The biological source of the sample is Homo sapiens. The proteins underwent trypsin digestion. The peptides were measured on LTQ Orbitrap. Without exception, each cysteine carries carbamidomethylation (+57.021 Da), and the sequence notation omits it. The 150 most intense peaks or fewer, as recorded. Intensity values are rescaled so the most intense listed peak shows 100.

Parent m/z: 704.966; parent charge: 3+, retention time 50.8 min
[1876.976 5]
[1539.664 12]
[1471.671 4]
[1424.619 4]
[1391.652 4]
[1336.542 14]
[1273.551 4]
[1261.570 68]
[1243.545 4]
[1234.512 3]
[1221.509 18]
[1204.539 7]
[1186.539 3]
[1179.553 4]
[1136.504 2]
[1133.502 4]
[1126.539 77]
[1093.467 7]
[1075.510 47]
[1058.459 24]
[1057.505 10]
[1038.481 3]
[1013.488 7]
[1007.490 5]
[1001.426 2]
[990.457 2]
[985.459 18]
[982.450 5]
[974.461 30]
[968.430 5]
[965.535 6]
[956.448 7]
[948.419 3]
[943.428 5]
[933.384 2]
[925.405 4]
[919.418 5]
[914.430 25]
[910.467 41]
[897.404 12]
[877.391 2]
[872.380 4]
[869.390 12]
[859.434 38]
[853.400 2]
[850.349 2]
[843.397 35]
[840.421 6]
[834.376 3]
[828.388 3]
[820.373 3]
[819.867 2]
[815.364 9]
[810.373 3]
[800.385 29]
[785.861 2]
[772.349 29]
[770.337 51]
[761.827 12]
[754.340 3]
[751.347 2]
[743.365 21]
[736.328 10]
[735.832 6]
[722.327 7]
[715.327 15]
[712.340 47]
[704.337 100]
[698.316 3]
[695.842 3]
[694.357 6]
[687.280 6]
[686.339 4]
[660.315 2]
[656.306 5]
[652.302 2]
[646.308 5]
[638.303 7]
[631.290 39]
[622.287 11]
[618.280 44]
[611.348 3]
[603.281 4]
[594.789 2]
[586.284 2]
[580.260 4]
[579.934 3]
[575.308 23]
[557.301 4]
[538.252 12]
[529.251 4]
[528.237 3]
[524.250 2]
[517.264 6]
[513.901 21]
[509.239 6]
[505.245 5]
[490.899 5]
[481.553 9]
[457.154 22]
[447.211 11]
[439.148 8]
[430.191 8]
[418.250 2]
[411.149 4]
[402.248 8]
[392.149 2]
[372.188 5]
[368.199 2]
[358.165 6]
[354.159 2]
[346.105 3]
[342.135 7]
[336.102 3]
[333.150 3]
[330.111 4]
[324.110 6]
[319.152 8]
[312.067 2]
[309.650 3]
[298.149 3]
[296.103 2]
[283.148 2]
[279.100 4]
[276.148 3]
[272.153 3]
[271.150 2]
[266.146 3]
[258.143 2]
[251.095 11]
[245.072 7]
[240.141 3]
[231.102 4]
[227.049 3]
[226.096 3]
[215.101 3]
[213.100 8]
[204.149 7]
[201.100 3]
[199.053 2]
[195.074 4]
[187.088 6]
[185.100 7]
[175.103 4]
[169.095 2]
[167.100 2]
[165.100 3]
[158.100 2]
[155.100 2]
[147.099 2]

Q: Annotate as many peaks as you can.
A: y3+ +DGK 319.152; y4+ +Q 447.211; y5+ +K 575.308; y7+ +FH 859.434; y8+ +D 974.461; y9+ +T 1075.510; y9++ 538.252; y10+ +E 1204.539; y11+ +G 1261.570; y11++ 631.290; y12+ +Y 1424.619; y13+ +D 1539.664; y13++ 770.337; y14++ +V 819.867; y15++ +D 877.391; b2+ +ET 231.102; y4-NH3+ 430.191; y5-H2O+ 557.301; y6-H2O+ 694.357; y8-H2O+ 956.448; y9-H2O+ 1057.505; y9-H2O++ 529.251; y10-H2O+ 1186.539; y11-H2O+ 1243.545; y11-H2O++ 622.287; y13-NH3++ 761.827; y16-NH3++ 933.384; b3-H2O+ 342.135; b4-H2O+ 457.154; int HKQD 509.239; y14++ M+1 820.373

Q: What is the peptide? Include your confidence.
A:
1) ETEDVDYGETDFHKQDGK [0.99]

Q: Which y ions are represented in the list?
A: y3, y4, y5, y7, y8, y9, y10, y11, y12, y13, y14 and y15.